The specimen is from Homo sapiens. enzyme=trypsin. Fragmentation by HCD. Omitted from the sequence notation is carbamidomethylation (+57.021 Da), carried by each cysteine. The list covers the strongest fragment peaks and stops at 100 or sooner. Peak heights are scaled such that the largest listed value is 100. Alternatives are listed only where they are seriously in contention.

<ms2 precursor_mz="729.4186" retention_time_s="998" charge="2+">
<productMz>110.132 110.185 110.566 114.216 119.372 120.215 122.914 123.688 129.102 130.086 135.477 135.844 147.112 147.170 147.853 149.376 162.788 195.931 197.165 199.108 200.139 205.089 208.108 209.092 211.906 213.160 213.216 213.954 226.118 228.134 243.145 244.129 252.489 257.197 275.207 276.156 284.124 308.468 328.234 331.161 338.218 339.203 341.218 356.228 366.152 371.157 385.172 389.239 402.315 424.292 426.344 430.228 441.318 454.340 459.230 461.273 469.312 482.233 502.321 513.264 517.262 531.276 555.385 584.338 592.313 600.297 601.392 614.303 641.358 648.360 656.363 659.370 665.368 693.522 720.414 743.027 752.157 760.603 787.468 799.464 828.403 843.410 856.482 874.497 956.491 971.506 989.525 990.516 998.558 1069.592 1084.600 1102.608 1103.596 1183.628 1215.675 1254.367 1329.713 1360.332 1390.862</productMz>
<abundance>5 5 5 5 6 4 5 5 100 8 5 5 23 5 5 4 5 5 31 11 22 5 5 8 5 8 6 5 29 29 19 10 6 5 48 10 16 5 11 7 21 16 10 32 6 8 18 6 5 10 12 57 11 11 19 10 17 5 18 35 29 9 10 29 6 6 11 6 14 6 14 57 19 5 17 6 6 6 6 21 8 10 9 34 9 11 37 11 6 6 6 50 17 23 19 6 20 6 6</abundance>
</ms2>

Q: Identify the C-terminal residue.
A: Lysine, i.e. K.

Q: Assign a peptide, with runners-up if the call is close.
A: KNILDSKPTAN[+0.9840]KK [99%]

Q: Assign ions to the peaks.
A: 129.102 y1-H2O, 659.370 y6, 1102.608 y10, 275.207 y2, 989.525 y9, 513.264 PTAN[+0.9840]K internal, 874.497 y8, 356.228 b3, 584.338 b5, 226.118 b2-NH3, 228.134 NI internal, 1183.628 b11, 147.112 y1, 200.139 NI-CO internal, 338.218 b3-H2O, 799.464 b7, 243.145 b2, 665.368 y12++, 385.172 PTAN[+0.9840] internal, 720.414 p-H2O++, 469.312 b4, 339.203 b3-NH3, 641.358 y6-H2O, 656.363 b12++, 441.318 a4, 328.234 a3, 971.506 y9-H2O, 199.108 PT internal, 244.129 N[+0.9840]K internal, 461.273 y4, 341.218 NIL internal, 856.482 y8-H2O, 130.086 y1-NH3, 331.161 DSK internal, 787.468 y7, 1084.600 y10-H2O, 592.313 b11++, 257.197 y2-H2O

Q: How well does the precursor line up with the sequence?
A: The deviation from the calculated m/z of 729.4197 is -1.6 ppm.